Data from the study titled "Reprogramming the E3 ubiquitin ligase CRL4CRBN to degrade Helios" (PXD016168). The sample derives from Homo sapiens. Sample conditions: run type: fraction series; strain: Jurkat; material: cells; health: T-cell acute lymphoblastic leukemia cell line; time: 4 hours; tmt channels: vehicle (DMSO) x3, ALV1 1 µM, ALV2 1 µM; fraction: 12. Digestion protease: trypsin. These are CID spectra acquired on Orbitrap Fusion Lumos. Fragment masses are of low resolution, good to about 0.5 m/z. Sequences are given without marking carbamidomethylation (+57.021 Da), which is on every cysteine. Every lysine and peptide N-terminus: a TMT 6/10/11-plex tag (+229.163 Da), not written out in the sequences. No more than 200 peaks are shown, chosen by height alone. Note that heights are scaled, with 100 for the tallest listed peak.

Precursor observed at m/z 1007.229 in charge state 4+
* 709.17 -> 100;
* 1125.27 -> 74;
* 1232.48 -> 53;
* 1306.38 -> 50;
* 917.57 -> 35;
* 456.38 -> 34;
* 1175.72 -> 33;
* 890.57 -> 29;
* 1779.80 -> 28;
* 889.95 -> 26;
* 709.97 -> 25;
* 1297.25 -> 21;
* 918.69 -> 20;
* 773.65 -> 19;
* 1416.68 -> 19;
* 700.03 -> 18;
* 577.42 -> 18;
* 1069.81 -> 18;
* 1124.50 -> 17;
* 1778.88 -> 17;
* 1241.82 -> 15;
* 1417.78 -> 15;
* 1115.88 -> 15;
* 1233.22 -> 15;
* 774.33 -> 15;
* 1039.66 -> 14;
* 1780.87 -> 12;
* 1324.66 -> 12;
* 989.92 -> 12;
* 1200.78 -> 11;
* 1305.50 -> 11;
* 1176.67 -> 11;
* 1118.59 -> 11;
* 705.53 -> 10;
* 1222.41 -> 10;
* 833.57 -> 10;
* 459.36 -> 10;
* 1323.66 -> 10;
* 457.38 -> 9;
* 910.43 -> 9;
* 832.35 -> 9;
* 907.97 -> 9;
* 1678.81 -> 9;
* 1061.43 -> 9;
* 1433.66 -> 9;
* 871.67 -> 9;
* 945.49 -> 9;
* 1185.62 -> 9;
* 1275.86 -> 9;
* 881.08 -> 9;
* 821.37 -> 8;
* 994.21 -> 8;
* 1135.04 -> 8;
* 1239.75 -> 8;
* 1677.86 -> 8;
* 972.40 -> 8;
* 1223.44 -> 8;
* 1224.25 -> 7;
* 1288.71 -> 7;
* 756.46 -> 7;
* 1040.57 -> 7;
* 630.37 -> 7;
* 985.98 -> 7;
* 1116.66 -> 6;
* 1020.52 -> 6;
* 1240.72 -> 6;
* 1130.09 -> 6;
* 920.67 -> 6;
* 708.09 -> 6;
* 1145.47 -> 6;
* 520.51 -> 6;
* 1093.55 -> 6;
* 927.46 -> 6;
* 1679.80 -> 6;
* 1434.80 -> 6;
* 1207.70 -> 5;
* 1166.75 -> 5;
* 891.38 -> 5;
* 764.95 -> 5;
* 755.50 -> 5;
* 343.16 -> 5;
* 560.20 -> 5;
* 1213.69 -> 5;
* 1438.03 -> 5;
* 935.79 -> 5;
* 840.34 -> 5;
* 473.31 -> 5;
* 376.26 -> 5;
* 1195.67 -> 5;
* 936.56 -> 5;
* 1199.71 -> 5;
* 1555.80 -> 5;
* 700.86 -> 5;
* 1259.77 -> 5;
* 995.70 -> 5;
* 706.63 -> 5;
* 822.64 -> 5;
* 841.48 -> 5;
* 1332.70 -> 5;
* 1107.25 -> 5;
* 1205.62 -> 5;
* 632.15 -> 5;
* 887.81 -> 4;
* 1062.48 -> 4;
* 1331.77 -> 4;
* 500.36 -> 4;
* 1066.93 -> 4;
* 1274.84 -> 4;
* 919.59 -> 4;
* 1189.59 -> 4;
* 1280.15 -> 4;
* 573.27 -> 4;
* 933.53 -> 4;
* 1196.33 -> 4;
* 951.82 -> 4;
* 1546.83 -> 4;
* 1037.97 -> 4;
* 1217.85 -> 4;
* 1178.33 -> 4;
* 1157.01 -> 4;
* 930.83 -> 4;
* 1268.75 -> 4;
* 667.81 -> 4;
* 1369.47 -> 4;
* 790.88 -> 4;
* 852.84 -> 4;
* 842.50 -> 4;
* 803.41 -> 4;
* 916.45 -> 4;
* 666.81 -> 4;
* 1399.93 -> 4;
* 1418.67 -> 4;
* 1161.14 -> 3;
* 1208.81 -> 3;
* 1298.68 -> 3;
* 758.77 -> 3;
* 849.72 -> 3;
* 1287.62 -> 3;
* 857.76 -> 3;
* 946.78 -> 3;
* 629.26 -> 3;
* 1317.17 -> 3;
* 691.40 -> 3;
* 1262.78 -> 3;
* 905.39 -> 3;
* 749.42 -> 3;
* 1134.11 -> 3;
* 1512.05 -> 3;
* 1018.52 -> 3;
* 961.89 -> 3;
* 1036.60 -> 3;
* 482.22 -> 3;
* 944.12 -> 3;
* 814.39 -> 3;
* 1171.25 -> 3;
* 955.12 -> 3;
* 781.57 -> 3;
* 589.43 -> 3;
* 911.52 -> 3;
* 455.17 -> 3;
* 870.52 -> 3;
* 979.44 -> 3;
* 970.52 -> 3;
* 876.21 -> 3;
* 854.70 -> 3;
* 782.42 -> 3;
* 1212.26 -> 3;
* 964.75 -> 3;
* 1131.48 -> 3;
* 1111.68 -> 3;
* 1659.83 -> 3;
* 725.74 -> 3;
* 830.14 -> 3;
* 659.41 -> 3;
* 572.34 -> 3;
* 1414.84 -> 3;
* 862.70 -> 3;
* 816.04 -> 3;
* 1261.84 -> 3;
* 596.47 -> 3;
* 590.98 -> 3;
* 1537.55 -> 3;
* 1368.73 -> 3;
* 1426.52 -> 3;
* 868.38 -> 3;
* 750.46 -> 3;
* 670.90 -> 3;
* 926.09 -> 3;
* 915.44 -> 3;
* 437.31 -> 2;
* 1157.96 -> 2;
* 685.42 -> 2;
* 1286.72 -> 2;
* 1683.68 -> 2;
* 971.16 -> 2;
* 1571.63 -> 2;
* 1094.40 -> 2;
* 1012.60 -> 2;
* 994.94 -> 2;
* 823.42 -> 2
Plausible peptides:
1) LIPLDEECSM(ox)DETPYVETLEPGGSGGSPDGAGGSK (0.99)
Monoisotopic mass: 4024.8811 Da; Matched intensity: 33%; Cleavages seen: 17 of 34; From protein: Serine/threonine-protein phosphatase 1 regulatory subunit 10 (PPP1R10, Q96QC0); Residues: 519-553; Precursor neutral mass: 4024.887 Da
Peaks accounted for: 376.26: y1, 577.42: y4, 705.53: y6, 917.57: y8, 459.36: y8²⁺, 1118.59: y11, 1205.62: y12, 1262.78: y13, 1416.68: y15, 709.17: y15²⁺, 773.65: y16²⁺, 1124.50: y22²⁺, 1297.25: y25²⁺, 456.38: b2, 781.57: b5, 1039.66: b7, 1199.71: b8, 1286.72: b9, 1433.66: b10, 1677.86: b12, 1778.88: b13, 889.95: b13²⁺, 871.67: y18-H2O²⁺, 1659.83: b12-H2O, 1232.48: b19-H2O²⁺, 457.38: b2 13C, 706.63: y6 13C, 918.69: y8 13C, 1040.57: b7 13C, 1417.78: y15 13C, 1434.80: b10 13C, 1678.81: b12 13C